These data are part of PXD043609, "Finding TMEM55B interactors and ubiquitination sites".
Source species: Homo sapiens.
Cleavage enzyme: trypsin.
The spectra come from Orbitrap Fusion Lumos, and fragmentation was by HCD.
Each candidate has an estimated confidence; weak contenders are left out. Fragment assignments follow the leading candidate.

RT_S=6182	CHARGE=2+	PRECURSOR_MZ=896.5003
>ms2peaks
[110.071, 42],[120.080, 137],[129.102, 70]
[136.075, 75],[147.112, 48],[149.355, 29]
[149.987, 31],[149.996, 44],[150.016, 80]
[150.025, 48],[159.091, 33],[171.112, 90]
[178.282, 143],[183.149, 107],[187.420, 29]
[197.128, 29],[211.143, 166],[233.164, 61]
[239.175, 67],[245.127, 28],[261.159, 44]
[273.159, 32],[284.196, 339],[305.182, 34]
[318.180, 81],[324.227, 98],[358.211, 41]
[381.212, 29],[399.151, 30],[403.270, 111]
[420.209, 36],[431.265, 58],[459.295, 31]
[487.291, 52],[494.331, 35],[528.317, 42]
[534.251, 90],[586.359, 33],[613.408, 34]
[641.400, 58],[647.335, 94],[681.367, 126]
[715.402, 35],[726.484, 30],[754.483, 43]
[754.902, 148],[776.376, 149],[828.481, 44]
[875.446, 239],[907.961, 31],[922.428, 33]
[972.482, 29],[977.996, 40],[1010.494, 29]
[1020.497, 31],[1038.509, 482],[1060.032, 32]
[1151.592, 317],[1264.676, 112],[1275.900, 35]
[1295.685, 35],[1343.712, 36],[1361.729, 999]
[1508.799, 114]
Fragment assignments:
mz,ion
147.112,y1 +K
305.182,y3 +SA
420.209,y4 +D
534.251,y5 +N
647.335,y6 +L
776.376,y7 +E
875.446,y8 +V
1038.509,y9 +Y
1151.592,y10 +L
1264.676,y11 +L
1361.729,y12 +P
681.367,y12++
1508.799,y13 +F
754.902,y13++
171.112,b2 +IG
284.196,b3 +I
431.265,b4 +F
528.317,b5 +P
641.400,b6 +L
754.483,b7 +L
129.102,y1-H2O
1020.497,y9-H2O
1343.712,y12-H2O
403.270,a4
613.408,a6
183.149,int PL-CO
211.143,int PL
233.164,int IF-CO
245.127,int FP
261.159,int IF
318.180,int GIF
324.227,int PLL
358.211,int IFP
487.291,int PLLY
586.359,int PLLYV
715.402,int PLLYVE
120.080,F immonium
136.075,Y immonium
Assignment: IGIFPLLYVELNDSAK - firm
Chemical formula: C85H134N18O24
Matched intensity: 82%
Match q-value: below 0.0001
Precursor neutral mass: 1790.986 Da